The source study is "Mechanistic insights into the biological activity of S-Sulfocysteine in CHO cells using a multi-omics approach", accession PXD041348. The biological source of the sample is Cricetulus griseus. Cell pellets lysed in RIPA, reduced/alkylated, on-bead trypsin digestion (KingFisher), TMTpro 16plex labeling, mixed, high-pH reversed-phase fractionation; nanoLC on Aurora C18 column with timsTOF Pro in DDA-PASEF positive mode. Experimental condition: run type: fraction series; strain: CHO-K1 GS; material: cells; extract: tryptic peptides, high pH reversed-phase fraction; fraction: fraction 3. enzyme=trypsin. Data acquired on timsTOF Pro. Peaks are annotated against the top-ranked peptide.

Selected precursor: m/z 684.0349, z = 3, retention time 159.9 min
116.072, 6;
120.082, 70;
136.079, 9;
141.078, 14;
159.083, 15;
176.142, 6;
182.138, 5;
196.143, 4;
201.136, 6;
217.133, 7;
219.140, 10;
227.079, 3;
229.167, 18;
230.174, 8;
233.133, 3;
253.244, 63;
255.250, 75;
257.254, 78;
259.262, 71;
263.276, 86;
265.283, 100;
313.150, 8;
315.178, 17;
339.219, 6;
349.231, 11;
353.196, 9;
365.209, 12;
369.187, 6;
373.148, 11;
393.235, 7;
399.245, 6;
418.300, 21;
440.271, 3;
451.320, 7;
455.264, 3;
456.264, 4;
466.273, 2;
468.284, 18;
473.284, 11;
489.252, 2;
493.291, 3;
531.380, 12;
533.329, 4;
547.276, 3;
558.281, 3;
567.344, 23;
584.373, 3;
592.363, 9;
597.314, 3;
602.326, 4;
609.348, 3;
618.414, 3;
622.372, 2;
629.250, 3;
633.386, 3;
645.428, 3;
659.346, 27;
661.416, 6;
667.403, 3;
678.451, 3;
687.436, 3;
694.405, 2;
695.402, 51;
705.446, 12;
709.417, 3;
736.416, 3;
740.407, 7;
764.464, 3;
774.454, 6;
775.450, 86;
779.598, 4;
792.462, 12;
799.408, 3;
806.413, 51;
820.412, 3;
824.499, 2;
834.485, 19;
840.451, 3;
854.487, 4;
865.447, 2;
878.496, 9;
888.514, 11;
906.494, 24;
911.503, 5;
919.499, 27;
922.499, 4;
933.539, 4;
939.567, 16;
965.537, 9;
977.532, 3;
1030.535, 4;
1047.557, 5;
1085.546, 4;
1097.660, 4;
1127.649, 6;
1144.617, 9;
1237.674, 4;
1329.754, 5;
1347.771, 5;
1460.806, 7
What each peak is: [(775.450, "b4"), (120.082, "imm F"), (806.413, "y7"), (659.346, "y6"), (919.499, "y8"), (906.494, "b5"), (418.300, "b1"), (531.380, "b2"), (473.284, "y4"), (878.496, "a5"), (1144.617, "y10"), (1047.557, "y9"), (602.326, "y5"), (1030.535, "y9-NH3")]
Sequence: [TMTpro]-ILEDMPQIFGEQVAR
Match probability: 99%
Theoretical neutral mass: 2049.0890 Da
Error: -3.0 ppm
Explained intensity: 26%
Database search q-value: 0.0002
Neutral mass: 2049.083 Da
Residues whose order the peaks leave open: E3-D4, Q12-R15